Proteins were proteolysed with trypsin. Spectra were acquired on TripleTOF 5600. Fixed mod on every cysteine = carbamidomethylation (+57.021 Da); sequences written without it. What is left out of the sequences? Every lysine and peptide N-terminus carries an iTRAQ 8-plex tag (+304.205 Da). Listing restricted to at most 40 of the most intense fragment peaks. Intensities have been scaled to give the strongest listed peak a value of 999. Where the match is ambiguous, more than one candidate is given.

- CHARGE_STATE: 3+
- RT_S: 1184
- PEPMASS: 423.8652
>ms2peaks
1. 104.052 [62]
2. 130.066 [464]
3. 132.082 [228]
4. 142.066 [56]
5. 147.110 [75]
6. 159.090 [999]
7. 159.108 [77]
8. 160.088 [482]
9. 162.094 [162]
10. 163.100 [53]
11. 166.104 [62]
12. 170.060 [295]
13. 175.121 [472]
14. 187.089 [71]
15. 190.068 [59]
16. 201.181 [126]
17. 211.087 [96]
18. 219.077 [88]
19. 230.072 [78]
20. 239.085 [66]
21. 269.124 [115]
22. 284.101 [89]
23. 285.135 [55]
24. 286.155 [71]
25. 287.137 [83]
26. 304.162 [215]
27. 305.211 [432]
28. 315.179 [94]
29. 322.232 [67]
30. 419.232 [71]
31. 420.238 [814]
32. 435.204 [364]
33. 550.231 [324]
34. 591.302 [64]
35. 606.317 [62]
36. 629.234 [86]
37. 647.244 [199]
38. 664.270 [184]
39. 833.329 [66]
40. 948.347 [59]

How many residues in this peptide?
7 residues in total.

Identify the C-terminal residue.
That is arginine (R).

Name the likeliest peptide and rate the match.
DWNDMER (prob. 99%)

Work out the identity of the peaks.
104.05 [immonium M], 159.09 [immonium W], 175.12 [y1], 286.16 [y2-H2O], 287.14 [y2-NH3], 304.16 [y2], 305.21 [tag ion], 420.24 [b1], 435.20 [y3], 550.23 [y4], 606.32 [b2], 647.24 [y5-NH3], 664.27 [y5], 833.33 [y6-NH3]

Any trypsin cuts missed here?
There are none.

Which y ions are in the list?
y1, y2, y3, y4 and y5.

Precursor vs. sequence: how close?
The error is -1.9 ppm, given a calculated m/z of 423.8660.